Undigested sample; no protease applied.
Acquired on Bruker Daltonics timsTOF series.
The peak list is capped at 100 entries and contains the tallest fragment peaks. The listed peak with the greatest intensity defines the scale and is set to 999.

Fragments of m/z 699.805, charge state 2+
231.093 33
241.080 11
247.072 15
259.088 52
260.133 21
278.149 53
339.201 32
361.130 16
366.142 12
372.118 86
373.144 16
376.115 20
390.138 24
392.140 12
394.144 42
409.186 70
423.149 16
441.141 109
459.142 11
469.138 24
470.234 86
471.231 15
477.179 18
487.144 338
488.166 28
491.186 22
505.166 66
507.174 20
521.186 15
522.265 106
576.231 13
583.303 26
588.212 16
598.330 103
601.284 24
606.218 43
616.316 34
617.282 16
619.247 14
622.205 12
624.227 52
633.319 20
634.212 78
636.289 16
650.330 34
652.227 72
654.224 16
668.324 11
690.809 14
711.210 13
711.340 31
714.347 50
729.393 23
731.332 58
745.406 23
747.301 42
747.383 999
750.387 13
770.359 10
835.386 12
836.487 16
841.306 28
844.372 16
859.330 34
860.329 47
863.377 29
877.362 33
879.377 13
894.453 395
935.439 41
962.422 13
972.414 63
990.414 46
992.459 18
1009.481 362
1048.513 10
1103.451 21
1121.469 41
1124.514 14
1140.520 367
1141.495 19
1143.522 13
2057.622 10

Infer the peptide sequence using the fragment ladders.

Precursor record: m/z 699.805 | charge 2+ | neutral mass 1397.595 Da.

y series from the C-terminal end, starting value H2O + H+ (19.018):
y2 278.149: +259.131 = a gap that could be K + M
y3 409.186: +131.037 = M
y4 522.265: +113.079 = L/I
y5 650.330: +128.065 = Q
y6 747.383: +97.053 = P
y7 894.453: +147.070 = F
y8 1009.481: +115.028 = D
y9 1140.520: +131.039 = M
Last y ion to MH+: 258.08 = a mass that would fit E + E

b series, N-terminal end first, starting from the mass of a proton (1.007):
b2 259.088: +258.081 = a mass that would fit E + E
b3 390.138: +131.050 = M
b4 505.166: +115.028 = D
b5 652.227: +147.061 = F
b? 990.414: +338.187 = a stretch of undetermined residues
b? 1121.469: +131.055 = M
From the final b ion to the full peptide (MH+, water subtracted): 259.12 = a gap that could be C + R, or K + M

These steps get as far as <gap 258.081>MDFPQLM<gap 259.131>, leaving the gaps open. L is written for L/I.

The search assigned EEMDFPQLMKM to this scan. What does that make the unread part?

The gap of 258.081 is EE, calculated 258.085.
The gap of 259.131 is KM, calculated 259.135.
Whole peptide: calculated 1397.603 Da, measured 1397.595.

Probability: 0.99
Assignments:
231.093 a2
241.080 b2-H2O
247.072 MD internal
259.088 b2
278.149 y2
339.201 PQL internal
372.118 b3-H2O
376.115 EMD internal
390.138 b3
394.144 MDF internal
409.186 y3
470.234 PQLM internal
471.231 PQLM internal isotope
487.144 b4-H2O
491.186 MDFP internal
505.166 b4
522.265 y4
598.330 PQLMK internal
624.227 a5
633.319 y5-NH3
634.212 b5-H2O
650.330 y5
652.227 b5
690.809 precursor-H2O^2+
747.383 y6
859.330 b7-H2O
860.329 b7-NH3
877.362 b7
894.453 y7
962.422 a8
972.414 b8-H2O
990.414 b8
992.459 y8-NH3
1009.481 y8
1103.451 b9-H2O
1121.469 b9
1140.520 y9